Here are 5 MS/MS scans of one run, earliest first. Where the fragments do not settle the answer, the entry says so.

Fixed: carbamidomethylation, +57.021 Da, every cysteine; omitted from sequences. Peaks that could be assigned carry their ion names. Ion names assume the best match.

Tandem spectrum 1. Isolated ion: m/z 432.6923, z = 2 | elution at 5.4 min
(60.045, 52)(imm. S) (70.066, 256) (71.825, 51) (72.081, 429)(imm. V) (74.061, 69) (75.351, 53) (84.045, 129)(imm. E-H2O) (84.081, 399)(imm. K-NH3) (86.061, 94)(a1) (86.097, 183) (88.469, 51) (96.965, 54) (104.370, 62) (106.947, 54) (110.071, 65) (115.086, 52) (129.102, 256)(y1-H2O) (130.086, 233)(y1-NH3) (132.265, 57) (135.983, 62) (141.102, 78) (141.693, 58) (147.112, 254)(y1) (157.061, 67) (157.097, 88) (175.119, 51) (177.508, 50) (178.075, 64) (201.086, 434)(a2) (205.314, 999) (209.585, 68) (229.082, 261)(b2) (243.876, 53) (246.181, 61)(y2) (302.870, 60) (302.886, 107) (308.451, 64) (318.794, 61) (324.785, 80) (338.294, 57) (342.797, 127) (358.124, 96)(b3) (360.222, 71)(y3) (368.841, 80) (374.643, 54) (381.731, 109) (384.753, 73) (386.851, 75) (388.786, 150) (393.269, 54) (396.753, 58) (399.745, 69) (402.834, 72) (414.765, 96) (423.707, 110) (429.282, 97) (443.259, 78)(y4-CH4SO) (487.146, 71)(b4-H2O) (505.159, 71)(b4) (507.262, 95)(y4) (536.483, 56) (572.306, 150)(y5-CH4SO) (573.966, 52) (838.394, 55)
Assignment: (+26.02)-SDEM(+15.99)NVK
Match confidence: high
Cleavages seen: 5 of 6
From protein: Myosin light polypeptide 6 (Myl6, Q60605)
Residues: 57-63

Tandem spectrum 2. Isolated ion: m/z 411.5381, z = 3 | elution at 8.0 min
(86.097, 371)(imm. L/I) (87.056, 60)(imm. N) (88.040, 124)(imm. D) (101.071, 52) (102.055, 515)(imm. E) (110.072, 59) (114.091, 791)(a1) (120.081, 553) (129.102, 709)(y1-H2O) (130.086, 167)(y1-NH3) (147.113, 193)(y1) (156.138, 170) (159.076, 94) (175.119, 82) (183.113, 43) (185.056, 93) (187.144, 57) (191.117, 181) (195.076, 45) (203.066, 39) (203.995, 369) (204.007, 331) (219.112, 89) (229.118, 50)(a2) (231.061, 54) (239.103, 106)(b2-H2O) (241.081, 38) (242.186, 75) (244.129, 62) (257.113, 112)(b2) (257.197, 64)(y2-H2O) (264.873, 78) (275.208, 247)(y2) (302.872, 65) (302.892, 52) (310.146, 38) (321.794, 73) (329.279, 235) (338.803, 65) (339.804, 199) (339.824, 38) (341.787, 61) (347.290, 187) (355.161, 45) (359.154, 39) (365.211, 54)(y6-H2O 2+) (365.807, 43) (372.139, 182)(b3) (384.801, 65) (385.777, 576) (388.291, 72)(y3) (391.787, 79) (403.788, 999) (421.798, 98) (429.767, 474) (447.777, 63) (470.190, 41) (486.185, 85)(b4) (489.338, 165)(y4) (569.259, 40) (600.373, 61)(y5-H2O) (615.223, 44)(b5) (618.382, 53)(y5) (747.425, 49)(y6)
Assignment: (+42.01)-VDDNEETIKK
Match confidence: high
Cleavages seen: 8 of 9
From protein: Adenylate kinase isoenzyme 1 (Ak1, Q9R0Y5)
Residues: 139-148

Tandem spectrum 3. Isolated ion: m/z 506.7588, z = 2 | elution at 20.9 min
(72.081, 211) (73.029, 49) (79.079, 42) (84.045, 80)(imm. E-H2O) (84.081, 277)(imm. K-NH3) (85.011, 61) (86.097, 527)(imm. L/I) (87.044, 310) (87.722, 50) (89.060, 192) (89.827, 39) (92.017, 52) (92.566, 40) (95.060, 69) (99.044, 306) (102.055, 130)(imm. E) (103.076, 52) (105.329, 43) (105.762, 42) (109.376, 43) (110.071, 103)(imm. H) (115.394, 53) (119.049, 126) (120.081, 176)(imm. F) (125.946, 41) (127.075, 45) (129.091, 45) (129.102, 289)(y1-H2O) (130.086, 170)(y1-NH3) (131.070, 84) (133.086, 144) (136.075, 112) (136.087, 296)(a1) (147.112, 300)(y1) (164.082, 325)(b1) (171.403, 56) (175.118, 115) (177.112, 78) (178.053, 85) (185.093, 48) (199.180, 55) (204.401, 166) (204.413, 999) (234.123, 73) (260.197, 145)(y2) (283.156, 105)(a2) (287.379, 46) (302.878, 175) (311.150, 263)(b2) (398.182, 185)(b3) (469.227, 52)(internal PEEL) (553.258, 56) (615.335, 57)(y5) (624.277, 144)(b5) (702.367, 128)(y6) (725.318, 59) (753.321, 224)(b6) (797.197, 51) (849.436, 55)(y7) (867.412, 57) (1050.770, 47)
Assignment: (+26.02)-HFSPEELK
Match confidence: high
Cleavages seen: 6 of 7
From protein: Alpha-crystallin B chain (Cryab, P23927)
Residues: 83-90

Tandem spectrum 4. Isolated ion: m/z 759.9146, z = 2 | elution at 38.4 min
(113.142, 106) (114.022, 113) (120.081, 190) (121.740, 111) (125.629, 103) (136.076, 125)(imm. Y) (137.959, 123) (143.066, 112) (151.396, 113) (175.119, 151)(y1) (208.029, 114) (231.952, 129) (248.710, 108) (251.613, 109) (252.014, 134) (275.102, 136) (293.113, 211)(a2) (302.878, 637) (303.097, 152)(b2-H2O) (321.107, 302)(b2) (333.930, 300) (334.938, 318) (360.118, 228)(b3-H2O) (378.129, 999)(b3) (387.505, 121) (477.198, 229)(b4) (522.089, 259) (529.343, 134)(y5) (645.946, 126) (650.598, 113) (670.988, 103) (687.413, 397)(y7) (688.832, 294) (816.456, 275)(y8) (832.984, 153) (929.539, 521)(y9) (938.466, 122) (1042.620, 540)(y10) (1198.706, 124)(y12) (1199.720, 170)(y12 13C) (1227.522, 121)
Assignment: (+42.01)-DYGVLLESAGIALR
Match confidence: moderate

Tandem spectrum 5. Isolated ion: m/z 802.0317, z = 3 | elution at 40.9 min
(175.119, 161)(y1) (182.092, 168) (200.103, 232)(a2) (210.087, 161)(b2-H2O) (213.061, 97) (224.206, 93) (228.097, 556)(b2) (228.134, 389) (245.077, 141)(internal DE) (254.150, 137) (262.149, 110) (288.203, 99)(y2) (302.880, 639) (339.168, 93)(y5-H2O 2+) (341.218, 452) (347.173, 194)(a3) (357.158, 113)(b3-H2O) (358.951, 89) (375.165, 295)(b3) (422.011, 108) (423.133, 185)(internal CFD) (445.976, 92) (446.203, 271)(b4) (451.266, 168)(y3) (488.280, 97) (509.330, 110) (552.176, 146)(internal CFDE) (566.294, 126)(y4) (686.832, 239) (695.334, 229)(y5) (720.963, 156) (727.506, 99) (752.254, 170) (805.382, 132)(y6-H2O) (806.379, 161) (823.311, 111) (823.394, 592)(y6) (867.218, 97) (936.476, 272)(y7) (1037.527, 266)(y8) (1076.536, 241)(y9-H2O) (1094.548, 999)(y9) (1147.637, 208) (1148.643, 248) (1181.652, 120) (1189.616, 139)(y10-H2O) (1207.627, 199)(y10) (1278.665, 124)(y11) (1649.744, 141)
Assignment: (+42.01)-NAFACFDEEAIGTIQEDYLR
Match confidence: high
Cleavages seen: 14 of 19

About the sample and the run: Source species: Mus musculus. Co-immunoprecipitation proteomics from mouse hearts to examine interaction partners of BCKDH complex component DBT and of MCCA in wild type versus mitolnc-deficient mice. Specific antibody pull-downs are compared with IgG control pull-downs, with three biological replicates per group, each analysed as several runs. The sample: treatment: IgG control pull-down. Proteins were cut into peptides with trypsin. Acquisition: HCD on Q Exactive.